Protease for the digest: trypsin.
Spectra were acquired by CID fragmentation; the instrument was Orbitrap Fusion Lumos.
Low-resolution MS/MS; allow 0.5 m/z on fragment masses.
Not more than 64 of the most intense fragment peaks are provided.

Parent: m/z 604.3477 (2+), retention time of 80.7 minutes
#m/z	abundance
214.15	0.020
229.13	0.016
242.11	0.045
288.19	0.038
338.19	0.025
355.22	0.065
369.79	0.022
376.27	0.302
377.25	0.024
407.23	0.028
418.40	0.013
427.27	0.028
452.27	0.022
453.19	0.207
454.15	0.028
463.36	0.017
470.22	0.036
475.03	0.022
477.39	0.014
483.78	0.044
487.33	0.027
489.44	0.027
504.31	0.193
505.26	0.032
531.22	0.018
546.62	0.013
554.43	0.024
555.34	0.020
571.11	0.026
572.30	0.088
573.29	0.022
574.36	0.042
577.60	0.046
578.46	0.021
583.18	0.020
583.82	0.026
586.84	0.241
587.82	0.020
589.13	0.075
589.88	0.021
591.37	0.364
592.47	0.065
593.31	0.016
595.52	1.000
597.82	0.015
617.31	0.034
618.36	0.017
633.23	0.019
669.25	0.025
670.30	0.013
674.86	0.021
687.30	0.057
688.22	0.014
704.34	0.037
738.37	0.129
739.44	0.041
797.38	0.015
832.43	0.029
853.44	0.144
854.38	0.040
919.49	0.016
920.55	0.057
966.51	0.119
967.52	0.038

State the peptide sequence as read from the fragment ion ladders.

A precursor at m/z 604.3477 with charge 2+ means a neutral mass of 1206.681 Da.

Beginning at water plus a proton (19.018), read the y ions from the C-terminus:
y1 376.27: +357.25 = K(+229.16)
y2 504.31: +128.04 = Q
y3 591.37: +87.06 = S
y4 738.37: +147.00 = F
y5 853.44: +115.07 = D
y6 966.51: +113.07 = L/I
From the last y ion to the intact peptide (MH+): 241.18 = a gap that may be L/I + Q (this step gives no order)

The b series is read from the N-terminus and starts from a proton (1.007):
b2 242.11: +241.10 = a gap that may be L/I + Q (this step gives no order)
b3 355.22: +113.11 = L/I
b4 470.22: +115.00 = D
b5 617.31: +147.09 = F
b6 704.34: +87.03 = S
b7 832.43: +128.09 = Q
MH+ minus water minus the last b ion: 357.25 = K(+229.16)

Sequence with mass gaps: {241.10}LDFSQK[+229.1629]. Leu and Ile weigh the same, so both are written L.

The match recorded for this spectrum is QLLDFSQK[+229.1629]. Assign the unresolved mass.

241.10 = QL (calculated 241.143)
Whole peptide: calculated 1206.681 Da, measured 1206.681.

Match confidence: high
Peak annotations: b2 = 242.11 | b3-17 = 338.19 | b3 = 355.22 | y4^2+ = 369.79 | y1 = 376.27 | y1 13C = 377.25 | y5^2+ = 427.27 | b4-18 = 452.27 | b4-17 = 453.19 | b4-17 13C = 454.15 | b4 = 470.22 | y6^2+ = 483.78 | y2-17 = 487.33 | y2 = 504.31 | y2 13C = 505.26 | y3-17 = 574.36 | y3 = 591.37 | y3 13C = 592.47 | parent-18^2+ = 595.52 | b5 = 617.31 | b5 13C = 618.36 | b6-17 = 687.30 | b6-17 13C = 688.22 | b6 = 704.34 | y4 = 738.37 | y4 13C = 739.44 | b7 = 832.43 | y5 = 853.44 | y5 13C = 854.38 | y6 = 966.51 | y6 13C = 967.52